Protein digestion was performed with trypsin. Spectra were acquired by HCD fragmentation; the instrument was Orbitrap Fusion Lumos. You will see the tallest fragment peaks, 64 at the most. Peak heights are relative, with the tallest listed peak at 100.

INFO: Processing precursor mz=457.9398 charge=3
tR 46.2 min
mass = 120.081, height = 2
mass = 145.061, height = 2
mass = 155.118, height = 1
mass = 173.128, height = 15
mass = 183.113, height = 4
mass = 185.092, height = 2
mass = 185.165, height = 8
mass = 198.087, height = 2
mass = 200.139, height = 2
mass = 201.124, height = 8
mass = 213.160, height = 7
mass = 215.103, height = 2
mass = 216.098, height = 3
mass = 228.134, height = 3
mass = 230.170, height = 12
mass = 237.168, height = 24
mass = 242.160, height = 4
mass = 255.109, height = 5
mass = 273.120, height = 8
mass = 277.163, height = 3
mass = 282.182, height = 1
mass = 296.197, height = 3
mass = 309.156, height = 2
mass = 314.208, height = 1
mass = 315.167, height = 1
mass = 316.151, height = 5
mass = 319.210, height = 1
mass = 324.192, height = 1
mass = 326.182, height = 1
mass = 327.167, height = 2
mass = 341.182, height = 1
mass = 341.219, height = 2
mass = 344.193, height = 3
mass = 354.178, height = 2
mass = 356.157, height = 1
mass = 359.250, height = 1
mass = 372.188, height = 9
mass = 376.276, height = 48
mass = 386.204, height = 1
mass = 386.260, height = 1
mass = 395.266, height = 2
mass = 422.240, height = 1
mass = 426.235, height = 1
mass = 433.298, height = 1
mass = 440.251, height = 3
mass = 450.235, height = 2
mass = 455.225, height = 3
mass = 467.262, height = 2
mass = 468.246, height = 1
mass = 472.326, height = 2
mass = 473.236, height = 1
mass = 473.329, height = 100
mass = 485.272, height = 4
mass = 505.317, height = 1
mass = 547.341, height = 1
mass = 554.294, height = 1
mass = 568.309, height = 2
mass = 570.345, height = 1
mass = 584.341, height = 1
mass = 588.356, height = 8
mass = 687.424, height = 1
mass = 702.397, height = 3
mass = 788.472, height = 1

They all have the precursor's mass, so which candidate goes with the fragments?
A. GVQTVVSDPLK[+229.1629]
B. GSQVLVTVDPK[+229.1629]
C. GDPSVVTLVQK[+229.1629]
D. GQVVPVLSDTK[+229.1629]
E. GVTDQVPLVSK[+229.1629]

(B)
b and y ions that find a matching peak: 5 for A, 11 for B, 1 for C, 1 for D and 1 for E.

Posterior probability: 99%
Marked peaks: 145.061 b2, 173.128 VT-28 internal, 183.113 VT-18 internal, 185.165 VL-28 internal, 198.087 SQ-18 internal, 200.139 QV-28 internal, 201.124 VT internal, 213.160 VL internal, 215.103 VD internal, 216.098 SQ internal, 228.134 QV internal, 230.170 whole tag, 237.168 y2^2+, 255.109 b3-18, 273.120 b3, 296.197 LVT-18 internal, 314.208 LVT internal, 315.167 SQV internal, 316.151 TVD internal, 341.219 QVL internal, 344.193 a4, 354.178 b4-18, 359.250 y1-17, 372.188 b4, 376.276 y1, 467.262 b5-18, 468.246 b5-17, 473.329 y2, 485.272 b5, 570.345 y3-18, 584.341 b6, 588.356 y3, 687.424 y4, 788.472 y5